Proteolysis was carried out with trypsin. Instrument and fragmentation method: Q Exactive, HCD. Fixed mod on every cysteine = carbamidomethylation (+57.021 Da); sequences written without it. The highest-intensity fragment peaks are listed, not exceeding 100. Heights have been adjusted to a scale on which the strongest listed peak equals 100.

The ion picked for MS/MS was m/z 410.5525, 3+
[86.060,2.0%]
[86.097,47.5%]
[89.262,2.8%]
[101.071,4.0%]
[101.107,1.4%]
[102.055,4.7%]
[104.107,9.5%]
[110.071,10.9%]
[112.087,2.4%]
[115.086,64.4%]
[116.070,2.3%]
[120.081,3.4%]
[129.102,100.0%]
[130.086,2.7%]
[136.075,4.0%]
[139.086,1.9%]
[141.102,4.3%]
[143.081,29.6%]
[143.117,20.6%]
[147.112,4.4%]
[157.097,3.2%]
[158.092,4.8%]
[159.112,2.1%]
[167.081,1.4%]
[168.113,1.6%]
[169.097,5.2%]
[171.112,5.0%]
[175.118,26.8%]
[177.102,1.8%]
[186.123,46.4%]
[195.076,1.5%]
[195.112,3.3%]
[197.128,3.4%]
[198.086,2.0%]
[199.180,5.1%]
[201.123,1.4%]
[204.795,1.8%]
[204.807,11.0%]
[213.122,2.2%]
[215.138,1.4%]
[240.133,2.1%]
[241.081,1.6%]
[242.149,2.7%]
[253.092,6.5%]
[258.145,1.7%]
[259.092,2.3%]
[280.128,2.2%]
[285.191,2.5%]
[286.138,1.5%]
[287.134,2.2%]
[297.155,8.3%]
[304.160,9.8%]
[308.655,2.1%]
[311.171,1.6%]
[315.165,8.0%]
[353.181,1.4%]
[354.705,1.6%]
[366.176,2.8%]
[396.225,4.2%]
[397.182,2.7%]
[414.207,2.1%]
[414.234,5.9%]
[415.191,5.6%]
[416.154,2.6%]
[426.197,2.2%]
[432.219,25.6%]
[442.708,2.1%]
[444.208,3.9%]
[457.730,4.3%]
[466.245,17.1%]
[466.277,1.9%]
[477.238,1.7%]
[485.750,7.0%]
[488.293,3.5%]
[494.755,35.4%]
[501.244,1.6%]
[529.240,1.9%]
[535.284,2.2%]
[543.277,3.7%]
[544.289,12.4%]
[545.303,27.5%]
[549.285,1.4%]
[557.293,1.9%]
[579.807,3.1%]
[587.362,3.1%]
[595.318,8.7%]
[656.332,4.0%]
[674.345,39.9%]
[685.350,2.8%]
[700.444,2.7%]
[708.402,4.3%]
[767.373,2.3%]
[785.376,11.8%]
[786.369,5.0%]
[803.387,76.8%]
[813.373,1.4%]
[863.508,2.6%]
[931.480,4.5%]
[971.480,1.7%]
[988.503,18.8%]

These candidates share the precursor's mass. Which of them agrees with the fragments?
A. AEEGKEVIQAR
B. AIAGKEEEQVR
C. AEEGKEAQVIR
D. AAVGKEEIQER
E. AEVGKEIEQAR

Answer: D
Matched b and y ions stand at 2 for A, 2 for B, 2 for C, 15 for D and 2 for E.

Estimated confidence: 0.99
Ion assignments:
- 175.118: y1
- 304.160: y2
- 432.219: y3
- 545.303: y4
- 674.345: y5
- 803.387: y6
- 931.480: y7
- 466.245: y7++
- 988.503: y8
- 494.755: y8++
- 544.289: y9++
- 579.807: y10++
- 143.081: b2
- 242.149: b3
- 685.350: b7
- 158.092: y1-NH3
- 287.134: y2-NH3
- 414.207: y3-H2O
- 415.191: y3-NH3
- 656.332: y5-H2O
- 785.376: y6-H2O
- 457.730: y7-NH3++
- 971.480: y8-NH3
- 485.750: y8-H2O++
- 535.284: y9-H2O++
- 115.086: a2
- 129.102: internal VG-CO
- 143.117: internal AV-CO
- 157.097: internal VG
- 171.112: internal AV
- 186.123: internal GK
- 240.133: internal KE-H2O
- 241.081: internal EE-H2O
- 258.145: internal KE
- 259.092: internal EE
- 285.191: internal VGK
- 297.155: internal GKE-H2O
- 315.165: internal GKE
- 414.234: internal VGKE
- 444.208: internal GKEE
- 86.097: imm L/I
- 101.071: imm Q
- 101.107: imm K
- 102.055: imm E
- 112.087: imm R-NH3